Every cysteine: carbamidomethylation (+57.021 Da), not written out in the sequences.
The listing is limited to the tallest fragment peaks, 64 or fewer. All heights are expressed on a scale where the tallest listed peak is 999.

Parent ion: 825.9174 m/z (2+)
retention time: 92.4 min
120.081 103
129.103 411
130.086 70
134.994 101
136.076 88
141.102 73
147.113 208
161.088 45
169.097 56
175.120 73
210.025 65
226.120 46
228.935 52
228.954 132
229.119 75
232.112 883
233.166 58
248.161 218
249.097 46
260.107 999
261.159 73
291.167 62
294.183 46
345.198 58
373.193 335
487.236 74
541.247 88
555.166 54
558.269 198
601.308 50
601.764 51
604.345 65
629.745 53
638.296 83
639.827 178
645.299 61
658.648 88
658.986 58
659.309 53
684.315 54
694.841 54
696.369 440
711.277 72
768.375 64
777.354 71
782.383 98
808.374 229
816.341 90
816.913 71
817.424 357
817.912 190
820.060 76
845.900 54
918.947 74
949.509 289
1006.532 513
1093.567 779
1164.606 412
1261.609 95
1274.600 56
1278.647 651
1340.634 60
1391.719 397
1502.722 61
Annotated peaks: 147.113: y1 +K, 604.345: y5, 949.509: y8 +PFT, 1006.532: y9 +G, 1093.567: y10 +S, 1164.606: y11 +A, 1278.647: y12 +N, 639.827: y12^2, 1391.719: y13 +I, 696.369: y13^2, 260.107: b2 +CV, 373.193: b3 +I, 487.236: b4 +N, 558.269: b5 +A, 645.299: b6 +S, 129.103: y1-H2O, 130.086: y1-NH3, 1261.609: y12-NH3, 541.247: b5-NH3, 684.315: b7-H2O, 232.112: a2, 345.198: a3, 816.913: prec-H2O^2, 120.081: F immonium
Possible sequences:
1. CVINASGPFTDSVRK | high
Molecular formula: C70H115N21O23S | Theoretical neutral mass: 1649.8195 Da | Backbone bonds with an ion: 8 of 14 | Source protein: Glycerol-3-phosphate dehydrogenase, mitochondrial (Gpd2, Q64521) | Location: 285-299

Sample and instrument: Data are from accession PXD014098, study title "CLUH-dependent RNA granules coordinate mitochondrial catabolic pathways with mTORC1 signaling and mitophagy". organism=Mus musculus. Sample conditions: material: primary hepatocytes; genotype: liver-specific Cluh knockout. Enzyme: trypsin. Instrument used: Q Exactive. Fragmentation used: HCD.